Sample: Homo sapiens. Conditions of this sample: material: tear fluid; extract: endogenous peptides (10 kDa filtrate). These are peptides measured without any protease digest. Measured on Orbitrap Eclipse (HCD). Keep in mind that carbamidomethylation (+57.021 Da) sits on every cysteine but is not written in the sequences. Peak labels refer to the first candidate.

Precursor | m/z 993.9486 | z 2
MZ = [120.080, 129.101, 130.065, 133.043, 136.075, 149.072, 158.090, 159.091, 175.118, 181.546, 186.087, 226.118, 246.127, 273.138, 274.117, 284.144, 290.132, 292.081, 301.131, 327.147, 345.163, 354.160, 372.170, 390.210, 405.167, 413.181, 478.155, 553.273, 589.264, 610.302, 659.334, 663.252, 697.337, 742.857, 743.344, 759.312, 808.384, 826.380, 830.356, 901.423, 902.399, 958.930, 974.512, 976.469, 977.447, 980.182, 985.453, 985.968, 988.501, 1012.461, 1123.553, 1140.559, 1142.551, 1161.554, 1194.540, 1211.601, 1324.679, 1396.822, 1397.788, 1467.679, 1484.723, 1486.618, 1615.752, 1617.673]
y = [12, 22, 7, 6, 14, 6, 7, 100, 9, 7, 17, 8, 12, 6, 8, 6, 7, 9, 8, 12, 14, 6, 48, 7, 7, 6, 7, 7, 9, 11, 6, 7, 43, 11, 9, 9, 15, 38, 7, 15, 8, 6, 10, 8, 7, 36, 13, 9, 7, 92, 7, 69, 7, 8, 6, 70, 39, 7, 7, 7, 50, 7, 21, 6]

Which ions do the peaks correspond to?
159.091 (immonium W); 1012.461 (y8); 1211.601 (y10); 1140.559 (y9); 1484.723 (y12); 372.170 (b3); 697.337 (y6); 1324.679 (y11); 826.380 (y7); 1615.752 (y13); 186.087 (b2); 901.423 (y14^2+); 808.384 (y13^2+); 345.163 (internal-CLA); 136.075 (immonium Y); 985.453 (prec-NH3^2+); 742.857 (y12^2+); 610.302 (y5); 292.081 (internal-MC); 175.118 (y1); 759.312 (b6-NH3); 1161.554 (b9); 301.131 (internal-NW); 663.252 (b5); 553.273 (y4); 1123.553 (y9-NH3); 830.356 (b7-NH3); 390.210 (y3); 1467.679 (y12-NH3); 405.167 (internal-MCL); 354.160 (b3-H2O); 273.138 (internal-NW-CO)

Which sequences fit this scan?
ANWMCLAKWESGYNTR (very strong)

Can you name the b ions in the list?
b2, b3, b5 and b9.

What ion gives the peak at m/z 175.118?
The peak at m/z 175.118 is the ion y1, which here means the last residue (R), charge 1+.

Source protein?
Lysozyme C (LYZ, P61626), residues 44 to 59.

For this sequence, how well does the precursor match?
The deviation from the calculated m/z of 993.9511 is -2.5 ppm.